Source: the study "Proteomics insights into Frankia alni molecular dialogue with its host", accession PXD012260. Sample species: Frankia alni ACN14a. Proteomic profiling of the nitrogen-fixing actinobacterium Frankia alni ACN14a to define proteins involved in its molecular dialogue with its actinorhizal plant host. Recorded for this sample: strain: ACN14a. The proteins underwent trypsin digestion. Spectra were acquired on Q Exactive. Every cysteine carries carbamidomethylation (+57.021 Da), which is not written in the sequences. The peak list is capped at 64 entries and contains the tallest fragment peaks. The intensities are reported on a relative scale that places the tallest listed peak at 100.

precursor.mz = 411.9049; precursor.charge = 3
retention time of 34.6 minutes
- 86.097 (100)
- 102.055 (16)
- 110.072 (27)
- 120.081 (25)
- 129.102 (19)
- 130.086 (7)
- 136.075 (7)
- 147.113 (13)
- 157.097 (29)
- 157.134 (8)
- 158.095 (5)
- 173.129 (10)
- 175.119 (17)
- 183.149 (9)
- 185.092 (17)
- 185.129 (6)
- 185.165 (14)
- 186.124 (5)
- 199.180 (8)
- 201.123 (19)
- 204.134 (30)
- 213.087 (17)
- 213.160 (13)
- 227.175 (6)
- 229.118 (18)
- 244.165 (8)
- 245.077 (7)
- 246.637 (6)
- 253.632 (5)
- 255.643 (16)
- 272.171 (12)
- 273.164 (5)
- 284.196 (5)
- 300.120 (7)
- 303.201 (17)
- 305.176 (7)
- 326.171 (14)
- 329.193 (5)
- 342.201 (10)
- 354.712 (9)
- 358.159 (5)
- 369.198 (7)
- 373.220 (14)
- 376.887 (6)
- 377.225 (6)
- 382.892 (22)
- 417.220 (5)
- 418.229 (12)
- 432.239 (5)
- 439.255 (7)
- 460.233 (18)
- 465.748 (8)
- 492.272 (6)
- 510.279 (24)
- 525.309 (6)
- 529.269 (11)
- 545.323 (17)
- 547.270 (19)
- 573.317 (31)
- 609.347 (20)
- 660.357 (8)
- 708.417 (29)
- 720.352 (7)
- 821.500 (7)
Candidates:
1) SPDLIVVHTPR (prob. 99%)
Modifications: none | Calculated monoisotopic mass: 1232.6877 Da | Precursor mass error: +4.2 ppm | Bond coverage: 10 of 10 | Protein's organism: Frankia alni
Fragment annotation:
175.119	y1
272.171	y2
373.220	y3
510.279	y4
255.643	y4^2
609.347	y5
305.176	y5^2
708.417	y6
354.712	y6^2
821.500	y7
525.309	y9^2
382.892	y10^3
185.092	b2
300.120	b3
158.095	y1-17
492.272	y4-18
246.637	y4-18^2
157.097	a2
185.165	int. IV-28
199.180	int. LI-28
201.123	int. DL-28
213.087	int. PD
213.160	int. IV
227.175	int. LI
229.118	int. DL
326.171	int. PDL
342.201	int. DLI
439.255	int. PDLI
86.097	imm. L/I
110.072	imm. H
Probable second peptide in the scan: MRATLLEDVGK (3+), giving y1 147.113, y2 204.134, y3 303.201, y4 418.229, b4 460.233, y5 547.270, b5 573.317, y6 660.357